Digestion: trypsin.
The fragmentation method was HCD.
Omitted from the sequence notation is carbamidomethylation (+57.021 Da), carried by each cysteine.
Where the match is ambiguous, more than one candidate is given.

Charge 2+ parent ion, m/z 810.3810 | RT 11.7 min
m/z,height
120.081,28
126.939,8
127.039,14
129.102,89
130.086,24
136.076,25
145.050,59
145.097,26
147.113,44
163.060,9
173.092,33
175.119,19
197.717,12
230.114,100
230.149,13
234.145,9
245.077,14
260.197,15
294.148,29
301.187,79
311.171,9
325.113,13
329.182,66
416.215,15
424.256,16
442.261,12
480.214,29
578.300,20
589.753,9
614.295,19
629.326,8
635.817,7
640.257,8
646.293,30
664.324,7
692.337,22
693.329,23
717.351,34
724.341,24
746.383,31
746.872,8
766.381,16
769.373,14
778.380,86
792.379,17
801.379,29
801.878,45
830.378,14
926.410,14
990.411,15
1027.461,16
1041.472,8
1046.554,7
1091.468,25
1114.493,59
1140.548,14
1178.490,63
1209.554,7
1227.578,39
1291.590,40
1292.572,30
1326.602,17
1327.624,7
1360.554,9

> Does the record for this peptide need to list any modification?
Yes, the peptide is modified: oxidation on M14.

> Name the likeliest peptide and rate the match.
TAGVLSTCHNVGEM(+15.99)K
Confidence: firm, 99%

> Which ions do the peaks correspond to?
m/z 230.11: b(3)
m/z 129.10: y(1)-H2O
m/z 778.38: p-CH4SO++
m/z 301.19: a(4)
m/z 329.18: b(4)
m/z 1178.49: y(10)
m/z 1114.49: y(10)-CH4SO
m/z 801.88: p-NH3++
m/z 147.11: y(1)
m/z 1291.59: y(11)
m/z 1227.58: y(11)-CH4SO
m/z 173.09: b(2)
m/z 646.29: y(11)++
m/z 480.21: y(4)
m/z 294.15: y(2)
m/z 801.38: p-H2O++
m/z 145.10: a(2)
m/z 1091.47: y(9)
m/z 724.34: y(13)++
m/z 130.09: y(1)-NH3
m/z 693.33: y(6)
m/z 692.34: y(13)-CH4SO++
m/z 614.30: y(11)-CH4SO++
m/z 1326.60: b(13)
m/z 1027.46: y(9)-CH4SO
m/z 424.26: b(5)-H2O
m/z 766.38: y(7)-CH4SO
m/z 990.41: y(8)
m/z 416.22: y(4)-CH4SO
m/z 830.38: y(7)
m/z 926.41: y(8)-CH4SO
m/z 1140.55: b(11)
m/z 230.15: y(2)-CH4SO
m/z 442.26: b(5)
m/z 311.17: b(4)-H2O
m/z 589.75: y(10)++
m/z 629.33: y(6)-CH4SO
m/z 1041.47: b(10)